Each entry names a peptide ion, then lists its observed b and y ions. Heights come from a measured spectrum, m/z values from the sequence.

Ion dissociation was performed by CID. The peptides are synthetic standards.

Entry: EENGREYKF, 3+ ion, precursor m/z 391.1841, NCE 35
166.086	187	y1
229.126	12	y3++
259.092	3	b2
293.633	38	b5++
293.647	38	y4++
294.181	128	y2
358.154	47	b6++
371.698	129	y5++
373.135	678	b3
400.208	999	y6++
457.230	601	y7++
457.245	601	y3
503.733	83	b8++
586.258	149	b5
586.287	149	y4
715.301	1	b6
878.364	2	b7

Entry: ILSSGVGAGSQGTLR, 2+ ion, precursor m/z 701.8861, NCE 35
227.175	33	b2
288.203	30	y2
314.207	33	b3
389.251	40	y3
395.214	6	y8++
401.239	10	b4
446.272	142	y4
458.261	34	b5
473.259	10	y10++
501.770	28	y11++
545.286	39	y12++
557.329	202	b6
574.331	82	y5
588.802	431	y13++
614.351	42	b7
645.344	72	y14++
661.363	138	y6
685.388	136	b8
718.384	559	y7
742.409	39	b9
789.421	211	y8
829.441	35	b10
846.443	999	y9
945.511	134	y10
957.500	68	b11
1002.533	130	y11
1014.521	23	b12
1089.565	117	y12
1115.569	27	b13
1176.597	209	y13
1228.653	41	b14
1289.681	3	y14

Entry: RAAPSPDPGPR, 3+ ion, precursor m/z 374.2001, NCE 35
136.589	1	y2++
150.095	1	b3++
165.100	1	y3++
175.119	999	y1
213.627	304	y4++
228.146	33	b2
242.137	33	b5++
271.140	6	y5++
272.172	18	y2
290.664	11	b6++
299.183	27	b3
319.666	346	y6++
329.193	31	y3
348.177	243	b7++
363.182	86	y7++
396.704	21	b8++
411.709	9	y8++
425.214	27	b9++
426.246	409	y4
447.227	24	y9++
473.741	70	b10++
483.267	308	b5
541.273	33	y5
580.320	2	b6
638.326	43	y6
695.347	93	b7
725.358	3	y7
849.421	1	b9

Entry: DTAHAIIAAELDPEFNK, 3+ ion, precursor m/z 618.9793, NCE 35
213.093	21	b4++
217.082	9	b2
248.611	7	b5++
261.156	18	y2
269.137	2	y4++
288.119	14	b3
305.153	7	b6++
317.663	82	y5++
375.177	51	y6++
397.214	9	b8++
408.224	31	y3
432.732	36	b9++
496.215	16	b5
496.240	16	y8++
497.254	316	b10++
537.267	44	y4
553.796	363	b11++
567.277	61	y10++
609.299	868	b6
611.309	294	b12++
634.320	999	y5
659.836	33	b13++
680.361	13	y12++
715.880	20	y13++
722.383	157	b7
724.357	60	b14++
749.346	115	y6
784.409	15	y14++
793.420	138	b8
797.891	37	b15++
862.430	41	y7
864.457	227	b9
870.452	8	y16++
991.473	16	y8
993.500	66	b10
1062.510	17	y9
1106.584	4	b11
1133.547	1	y10
1221.611	42	b12

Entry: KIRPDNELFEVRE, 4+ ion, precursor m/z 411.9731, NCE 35
133.434	1	b3+++
148.060	6	y1
152.584	1	y2++
199.647	1	b3++
202.119	9	y3++
204.127	1	b5+++
242.142	1	b6+++
242.186	1	b2
266.640	17	y4++
285.156	4	b7+++
304.162	27	y2
305.687	5	b5++
322.850	22	b8+++
340.174	117	y5++
362.709	17	b6++
371.873	45	b9+++
396.716	5	y6++
398.287	5	b3
403.230	156	y3
414.887	1	b10+++
447.910	11	b11+++
461.237	2	y7++
468.569	7	y11+++
483.772	999	b8++
495.340	5	b4
499.944	36	b12+++
532.273	246	y4
557.306	142	b9++
610.367	1	b5
621.828	38	b10++
624.299	1	y10++
671.362	1	b11++
679.341	90	y5
702.349	1	y11++
724.410	1	b6
749.412	1	b12++
758.891	1	y12++
792.425	1	y6
853.453	1	b7

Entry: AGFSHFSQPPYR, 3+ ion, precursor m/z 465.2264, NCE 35
175.119	19	y1
218.121	6	y3++
266.648	504	y4++
276.134	16	b3
324.150	10	b6++
330.677	14	y5++
338.182	9	y2
363.166	10	b4
367.666	57	b7++
374.193	9	y6++
431.696	474	b8++
435.235	187	y3
480.222	46	b9++
500.225	16	b5
516.257	35	y8++
528.749	7	b10++
532.288	999	y4
559.773	70	y9++
610.280	10	b11++
633.307	300	y10++
647.294	30	b6
660.346	18	y5
661.817	153	y11++
734.326	38	b7
747.378	6	y6
862.384	180	b8
894.447	3	y7
959.437	1	b9
1118.538	1	y9

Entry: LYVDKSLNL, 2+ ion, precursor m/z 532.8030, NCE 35
246.145	35	y2
277.155	405	b2
310.176	1	b5++
345.195	2	y6++
359.229	6	y3
376.223	75	b3
394.729	21	y7++
410.234	13	b7++
446.261	12	y4
467.256	112	b8++
476.261	57	y8++
491.250	38	b4
574.356	37	y5
619.345	14	b5
689.383	290	y6
706.377	14	b6
788.451	999	y7
819.461	75	b7
933.504	46	b8
951.515	42	y8